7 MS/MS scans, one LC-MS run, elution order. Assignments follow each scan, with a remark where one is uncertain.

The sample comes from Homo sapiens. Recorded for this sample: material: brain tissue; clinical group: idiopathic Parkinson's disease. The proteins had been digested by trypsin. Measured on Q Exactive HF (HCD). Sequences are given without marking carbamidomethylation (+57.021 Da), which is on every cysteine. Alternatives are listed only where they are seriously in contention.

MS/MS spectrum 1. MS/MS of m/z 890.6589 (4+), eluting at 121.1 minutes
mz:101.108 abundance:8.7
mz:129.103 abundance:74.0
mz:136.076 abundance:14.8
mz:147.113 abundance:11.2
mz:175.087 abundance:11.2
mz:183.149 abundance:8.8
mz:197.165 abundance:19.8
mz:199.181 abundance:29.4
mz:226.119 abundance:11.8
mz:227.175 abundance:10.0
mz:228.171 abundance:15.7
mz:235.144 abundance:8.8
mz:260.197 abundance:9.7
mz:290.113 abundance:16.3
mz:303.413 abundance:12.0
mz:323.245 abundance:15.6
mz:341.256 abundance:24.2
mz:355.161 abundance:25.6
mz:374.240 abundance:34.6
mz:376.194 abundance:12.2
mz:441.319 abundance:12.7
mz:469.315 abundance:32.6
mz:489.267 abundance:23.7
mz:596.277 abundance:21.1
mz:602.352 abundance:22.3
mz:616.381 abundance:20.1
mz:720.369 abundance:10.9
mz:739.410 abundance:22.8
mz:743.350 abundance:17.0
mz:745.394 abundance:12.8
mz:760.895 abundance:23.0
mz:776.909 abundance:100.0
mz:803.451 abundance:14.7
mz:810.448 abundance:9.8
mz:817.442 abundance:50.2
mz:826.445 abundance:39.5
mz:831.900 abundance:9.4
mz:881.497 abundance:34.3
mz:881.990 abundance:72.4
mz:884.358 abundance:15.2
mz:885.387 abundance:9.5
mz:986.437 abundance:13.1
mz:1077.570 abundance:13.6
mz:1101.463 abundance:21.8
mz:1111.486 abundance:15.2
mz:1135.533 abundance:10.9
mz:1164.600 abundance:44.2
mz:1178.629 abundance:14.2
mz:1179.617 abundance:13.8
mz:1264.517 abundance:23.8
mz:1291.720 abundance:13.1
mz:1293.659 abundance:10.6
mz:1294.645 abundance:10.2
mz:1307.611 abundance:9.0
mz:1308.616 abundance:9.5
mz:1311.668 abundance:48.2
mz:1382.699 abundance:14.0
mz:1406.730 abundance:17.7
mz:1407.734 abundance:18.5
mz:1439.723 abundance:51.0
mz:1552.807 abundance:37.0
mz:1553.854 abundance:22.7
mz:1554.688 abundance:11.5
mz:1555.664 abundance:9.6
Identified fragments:
101.11: Imm-K
129.10: y1-H2O
136.08: Imm-Y
147.11: y1
235.14: a2
884.36: y8
1111.49: y10
1307.61: y12
1308.62: y12+i
Possible peptides:
#1 YVSSEGTEKEEIMVQGMPQEPVNIEEGDGYSK: 0.60

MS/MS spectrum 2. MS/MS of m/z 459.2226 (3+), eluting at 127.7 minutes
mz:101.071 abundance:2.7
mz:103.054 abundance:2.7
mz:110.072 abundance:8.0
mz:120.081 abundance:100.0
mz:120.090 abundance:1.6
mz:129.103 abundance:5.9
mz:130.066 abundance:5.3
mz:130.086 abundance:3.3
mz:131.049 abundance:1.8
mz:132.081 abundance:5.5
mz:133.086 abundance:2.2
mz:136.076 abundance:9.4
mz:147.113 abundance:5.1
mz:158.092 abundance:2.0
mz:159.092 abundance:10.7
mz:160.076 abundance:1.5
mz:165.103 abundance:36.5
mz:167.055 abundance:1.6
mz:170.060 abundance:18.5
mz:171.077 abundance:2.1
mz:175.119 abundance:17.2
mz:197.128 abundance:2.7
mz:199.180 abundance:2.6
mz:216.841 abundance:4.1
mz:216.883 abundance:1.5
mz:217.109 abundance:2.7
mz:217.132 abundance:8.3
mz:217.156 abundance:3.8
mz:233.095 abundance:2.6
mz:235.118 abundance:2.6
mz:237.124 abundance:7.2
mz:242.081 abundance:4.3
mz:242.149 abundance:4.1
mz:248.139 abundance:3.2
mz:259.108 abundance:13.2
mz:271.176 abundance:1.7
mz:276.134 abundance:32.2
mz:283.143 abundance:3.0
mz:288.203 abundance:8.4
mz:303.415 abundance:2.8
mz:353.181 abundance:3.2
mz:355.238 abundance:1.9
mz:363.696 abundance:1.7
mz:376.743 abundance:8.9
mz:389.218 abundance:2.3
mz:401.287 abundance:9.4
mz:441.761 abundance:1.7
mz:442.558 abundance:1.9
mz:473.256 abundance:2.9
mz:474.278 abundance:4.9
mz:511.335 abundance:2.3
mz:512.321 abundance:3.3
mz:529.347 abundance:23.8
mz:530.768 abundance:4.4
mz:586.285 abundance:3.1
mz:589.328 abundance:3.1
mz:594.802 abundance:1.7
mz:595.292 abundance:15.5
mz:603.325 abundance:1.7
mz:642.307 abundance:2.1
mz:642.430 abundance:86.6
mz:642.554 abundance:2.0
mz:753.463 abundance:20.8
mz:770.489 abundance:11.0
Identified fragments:
158.09: y1-NH3
159.09: Imm-W
175.12: y1
271.18: y2-NH3
288.20: y2
473.26: y6^2
474.28: y3
530.77: y7^2
586.29: y8-H2O^2
595.29: y8^2
603.33: y4
Possible peptides:
#1 WEDRWEWLR: 0.90
Formula: C65H86N18O16

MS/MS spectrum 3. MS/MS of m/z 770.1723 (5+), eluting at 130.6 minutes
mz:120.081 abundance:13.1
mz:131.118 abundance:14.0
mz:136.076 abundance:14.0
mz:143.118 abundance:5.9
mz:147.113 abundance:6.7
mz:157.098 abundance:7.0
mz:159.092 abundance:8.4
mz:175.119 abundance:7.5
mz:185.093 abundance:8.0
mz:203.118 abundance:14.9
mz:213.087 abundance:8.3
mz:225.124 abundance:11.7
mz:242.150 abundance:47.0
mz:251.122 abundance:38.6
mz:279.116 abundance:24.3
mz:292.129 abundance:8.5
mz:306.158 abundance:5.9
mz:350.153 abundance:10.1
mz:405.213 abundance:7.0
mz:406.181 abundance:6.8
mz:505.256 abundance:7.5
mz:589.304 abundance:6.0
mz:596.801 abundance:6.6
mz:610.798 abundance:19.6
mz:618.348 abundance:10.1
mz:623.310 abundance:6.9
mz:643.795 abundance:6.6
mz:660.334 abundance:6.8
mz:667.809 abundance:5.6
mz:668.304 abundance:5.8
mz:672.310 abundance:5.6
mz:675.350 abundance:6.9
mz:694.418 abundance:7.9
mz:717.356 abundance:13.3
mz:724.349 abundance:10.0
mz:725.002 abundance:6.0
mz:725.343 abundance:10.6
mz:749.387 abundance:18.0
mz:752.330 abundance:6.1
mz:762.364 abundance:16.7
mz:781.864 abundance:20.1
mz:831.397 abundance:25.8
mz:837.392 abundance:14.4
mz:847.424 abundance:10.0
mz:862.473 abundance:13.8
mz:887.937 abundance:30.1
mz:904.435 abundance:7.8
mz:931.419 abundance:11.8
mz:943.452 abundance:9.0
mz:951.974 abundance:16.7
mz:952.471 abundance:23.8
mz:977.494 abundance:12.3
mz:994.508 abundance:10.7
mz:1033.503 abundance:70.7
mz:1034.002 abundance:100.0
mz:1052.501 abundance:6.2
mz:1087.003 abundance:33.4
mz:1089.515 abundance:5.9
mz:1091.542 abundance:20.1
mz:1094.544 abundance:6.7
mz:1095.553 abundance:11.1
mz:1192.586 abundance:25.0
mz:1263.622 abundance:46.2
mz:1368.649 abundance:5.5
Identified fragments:
120.08: Imm-F
147.11: y1
157.10: a2
159.09: Imm-W
185.09: b2
610.80: b13^2
660.33: b14^2
717.36: b15^2
725.00: y21^3
725.34: y21^3+i
837.39: y9
931.42: y18^2
1052.50: b11
1087.00: y21^2
1192.59: y35^3
Possible peptides:
#1 SPSPTVHASSTPAVNIQPDVSGGWDWHAKPGGFGMGSK: 0.90
Formula: C170H252N48O53S

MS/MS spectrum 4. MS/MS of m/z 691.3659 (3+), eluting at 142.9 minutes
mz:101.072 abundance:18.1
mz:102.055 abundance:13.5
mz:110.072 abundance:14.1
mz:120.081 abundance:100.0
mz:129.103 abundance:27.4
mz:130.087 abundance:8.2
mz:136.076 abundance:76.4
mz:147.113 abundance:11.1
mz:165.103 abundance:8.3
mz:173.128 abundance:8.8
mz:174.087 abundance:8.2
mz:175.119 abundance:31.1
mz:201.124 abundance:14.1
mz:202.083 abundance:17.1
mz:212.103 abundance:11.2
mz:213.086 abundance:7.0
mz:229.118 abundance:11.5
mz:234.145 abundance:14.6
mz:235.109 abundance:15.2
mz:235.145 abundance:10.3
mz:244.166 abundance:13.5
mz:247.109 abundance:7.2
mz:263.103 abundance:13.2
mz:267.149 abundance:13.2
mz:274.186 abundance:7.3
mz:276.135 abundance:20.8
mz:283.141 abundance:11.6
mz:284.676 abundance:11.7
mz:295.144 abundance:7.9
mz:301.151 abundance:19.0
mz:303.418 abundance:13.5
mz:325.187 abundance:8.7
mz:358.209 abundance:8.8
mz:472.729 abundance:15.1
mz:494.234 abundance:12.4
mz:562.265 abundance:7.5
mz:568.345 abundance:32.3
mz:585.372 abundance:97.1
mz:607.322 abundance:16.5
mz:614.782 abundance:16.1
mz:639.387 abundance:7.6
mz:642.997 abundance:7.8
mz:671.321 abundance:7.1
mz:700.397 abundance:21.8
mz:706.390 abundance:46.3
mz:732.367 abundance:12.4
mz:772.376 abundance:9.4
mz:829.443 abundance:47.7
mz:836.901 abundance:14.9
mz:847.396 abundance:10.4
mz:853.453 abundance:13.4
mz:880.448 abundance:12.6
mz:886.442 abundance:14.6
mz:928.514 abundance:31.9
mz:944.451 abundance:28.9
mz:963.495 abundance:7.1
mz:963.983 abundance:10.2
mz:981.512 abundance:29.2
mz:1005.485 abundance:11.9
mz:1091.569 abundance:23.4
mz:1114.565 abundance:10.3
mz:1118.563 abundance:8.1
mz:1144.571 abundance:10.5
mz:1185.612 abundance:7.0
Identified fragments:
101.07: Imm-Q
102.06: Imm-E
110.07: Imm-H
120.08: Imm-F
136.08: Imm-Y
175.12: y1
201.12: DL-CO internal
213.09: DP internal
229.12: DL internal
274.19: y2
276.14: FQ internal
284.68: y5-NH3^2
494.23: b4
568.35: y5-NH3
585.37: y5
607.32: b5
700.40: y6
706.39: b6
829.44: y7
853.45: b7
928.51: y8
963.50: b8-H2O
981.51: b8
1091.57: y9
1144.57: b9
Possible peptides:
#1 IHQDLVFQYVEDPTIVR: 0.99
Formula: C95H146N24O28

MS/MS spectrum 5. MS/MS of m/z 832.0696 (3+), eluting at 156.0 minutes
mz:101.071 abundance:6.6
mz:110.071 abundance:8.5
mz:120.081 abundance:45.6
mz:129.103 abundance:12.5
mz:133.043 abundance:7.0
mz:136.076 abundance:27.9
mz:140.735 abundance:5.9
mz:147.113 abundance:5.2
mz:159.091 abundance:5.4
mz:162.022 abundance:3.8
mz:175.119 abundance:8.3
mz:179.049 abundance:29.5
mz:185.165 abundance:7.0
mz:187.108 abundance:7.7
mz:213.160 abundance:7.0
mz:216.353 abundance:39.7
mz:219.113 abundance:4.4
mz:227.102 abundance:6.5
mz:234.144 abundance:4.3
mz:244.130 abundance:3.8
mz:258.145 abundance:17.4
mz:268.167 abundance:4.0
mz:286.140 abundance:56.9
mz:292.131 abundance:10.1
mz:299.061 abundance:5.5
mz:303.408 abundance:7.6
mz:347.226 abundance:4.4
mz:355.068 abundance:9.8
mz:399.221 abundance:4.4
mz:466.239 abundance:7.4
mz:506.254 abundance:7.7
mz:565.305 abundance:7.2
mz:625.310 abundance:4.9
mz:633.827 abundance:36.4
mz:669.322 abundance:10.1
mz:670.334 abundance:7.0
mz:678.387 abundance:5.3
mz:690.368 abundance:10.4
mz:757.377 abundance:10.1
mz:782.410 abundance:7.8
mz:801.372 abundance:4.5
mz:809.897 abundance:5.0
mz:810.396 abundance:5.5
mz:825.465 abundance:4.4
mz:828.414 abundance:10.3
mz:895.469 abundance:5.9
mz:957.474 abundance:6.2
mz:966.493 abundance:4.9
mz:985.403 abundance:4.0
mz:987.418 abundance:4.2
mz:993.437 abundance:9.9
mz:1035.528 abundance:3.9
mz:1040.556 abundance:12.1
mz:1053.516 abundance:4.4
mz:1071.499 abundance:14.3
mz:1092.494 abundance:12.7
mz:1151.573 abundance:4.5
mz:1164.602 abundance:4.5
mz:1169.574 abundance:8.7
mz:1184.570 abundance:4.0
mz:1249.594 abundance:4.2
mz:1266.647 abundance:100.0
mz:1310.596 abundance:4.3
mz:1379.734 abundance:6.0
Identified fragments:
110.07: Imm-H
120.08: Imm-F
129.10: y1-H2O
147.11: y1
159.09: Imm-W
187.11: a2
347.23: y3
757.38: y7
810.40: y8-H2O
828.41: y8
993.44: b8
1071.50: y10
1092.49: b9
1184.57: y11
1310.60: b11
Possible peptides:
#1 DVDKWSFDVFALNEASGEHSLK: 0.90
Formula: C112H164N28O37
Another precursor seems to contribute: DGLLPENTFIVGYAR/2 at m/z 832.94, with y1 175.12, b3 286.14, b4 399.22, y4 466.24, y5 565.31, b6 625.31, y6 678.39, y11 1266.65

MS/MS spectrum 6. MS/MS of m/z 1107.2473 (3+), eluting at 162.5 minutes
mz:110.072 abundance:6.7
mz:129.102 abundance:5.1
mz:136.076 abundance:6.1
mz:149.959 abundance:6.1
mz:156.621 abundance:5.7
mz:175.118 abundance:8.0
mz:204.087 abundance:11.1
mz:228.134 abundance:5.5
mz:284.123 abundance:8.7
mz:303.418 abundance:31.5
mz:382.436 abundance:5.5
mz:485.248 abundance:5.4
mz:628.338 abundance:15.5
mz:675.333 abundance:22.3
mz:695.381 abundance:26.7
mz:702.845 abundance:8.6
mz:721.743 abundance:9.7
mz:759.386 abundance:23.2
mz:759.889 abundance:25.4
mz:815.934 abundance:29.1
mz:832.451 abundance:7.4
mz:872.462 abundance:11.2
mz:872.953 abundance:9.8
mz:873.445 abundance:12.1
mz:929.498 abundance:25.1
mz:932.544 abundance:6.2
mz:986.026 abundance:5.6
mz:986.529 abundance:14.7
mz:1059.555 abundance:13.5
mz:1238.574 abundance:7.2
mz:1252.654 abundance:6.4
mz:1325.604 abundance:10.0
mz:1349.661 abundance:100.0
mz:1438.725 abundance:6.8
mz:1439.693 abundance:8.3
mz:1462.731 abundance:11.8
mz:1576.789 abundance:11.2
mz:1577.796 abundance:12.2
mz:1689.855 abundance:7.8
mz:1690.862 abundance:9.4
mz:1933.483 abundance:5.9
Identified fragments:
110.07: Imm-H
136.08: Imm-Y
175.12: y1
228.13: LN internal
284.12: PAD internal
485.25: y3
675.33: y11^2
695.38: b7
759.39: b16^2
759.89: b16^2+i
815.93: b17^2
832.45: y6
872.46: b18^2
929.50: b19^2
986.03: b20^2
1059.56: b11
1349.66: y11
1462.73: y12
1576.79: y13
1577.80: y13+i
1689.86: y14
1690.86: y14+i
Possible peptides:
#1 IPADQGIAGHVATTGQILNIPDAYAHPLFYR: 0.90
Formula: C152H231N41O43

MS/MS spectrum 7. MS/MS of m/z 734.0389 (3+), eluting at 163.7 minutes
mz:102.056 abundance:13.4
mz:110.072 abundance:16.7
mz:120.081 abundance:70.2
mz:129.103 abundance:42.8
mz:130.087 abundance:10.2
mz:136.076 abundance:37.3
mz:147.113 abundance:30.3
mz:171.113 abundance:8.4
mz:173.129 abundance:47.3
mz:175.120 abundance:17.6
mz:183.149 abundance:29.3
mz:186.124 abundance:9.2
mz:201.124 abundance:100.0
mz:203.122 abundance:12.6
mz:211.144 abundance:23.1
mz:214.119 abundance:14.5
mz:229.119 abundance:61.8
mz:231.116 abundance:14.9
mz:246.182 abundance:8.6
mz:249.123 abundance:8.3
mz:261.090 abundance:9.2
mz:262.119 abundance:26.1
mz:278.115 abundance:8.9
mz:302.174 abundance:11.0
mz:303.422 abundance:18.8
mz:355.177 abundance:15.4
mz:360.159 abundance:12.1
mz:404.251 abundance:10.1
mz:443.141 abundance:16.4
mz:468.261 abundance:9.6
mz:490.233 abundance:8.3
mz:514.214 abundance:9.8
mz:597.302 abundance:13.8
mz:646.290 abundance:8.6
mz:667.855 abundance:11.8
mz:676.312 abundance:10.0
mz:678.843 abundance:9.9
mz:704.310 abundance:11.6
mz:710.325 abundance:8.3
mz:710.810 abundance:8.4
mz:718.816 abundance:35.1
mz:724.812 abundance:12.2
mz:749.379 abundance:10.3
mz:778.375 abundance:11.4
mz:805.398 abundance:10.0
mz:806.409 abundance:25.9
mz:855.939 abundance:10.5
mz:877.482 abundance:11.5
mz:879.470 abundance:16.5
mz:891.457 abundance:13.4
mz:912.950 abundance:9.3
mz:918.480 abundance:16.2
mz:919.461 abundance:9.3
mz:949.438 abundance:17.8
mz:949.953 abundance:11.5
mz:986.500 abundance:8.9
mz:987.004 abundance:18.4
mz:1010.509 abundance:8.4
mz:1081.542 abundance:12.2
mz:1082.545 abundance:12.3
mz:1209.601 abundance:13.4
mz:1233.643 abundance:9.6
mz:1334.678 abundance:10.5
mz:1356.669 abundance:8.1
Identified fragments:
102.06: Imm-E
120.08: Imm-F
129.10: y1-H2O
130.09: y1-NH3
136.08: Imm-Y
147.11: y1
171.11: AV internal
186.12: NV-CO internal
201.12: a2
203.12: VM-CO internal
214.12: NV internal
229.12: b2
231.12: VM internal
246.18: y2
262.12: FN internal
278.12: NY internal
404.25: y4
490.23: b4
667.86: y12^2
749.38: y13^2
806.41: y14^2
855.94: y15^2
877.48: y8
912.95: y16^2
949.44: b8-H2O
986.50: y17^2
987.00: y17^2+i
1233.64: y11
Possible peptides:
#1 VEFNVNYTQDLDKVMSAVK: 0.99
Formula: C97H154N24O32S
Another precursor seems to contribute: SLTPDDDVFQYLAHTYASR/3 at m/z 733.69, with y1 175.12, b3 302.17, y5 597.30, y7 805.40, y8 918.48, y9 1081.54, y10 1209.60, y11 1356.67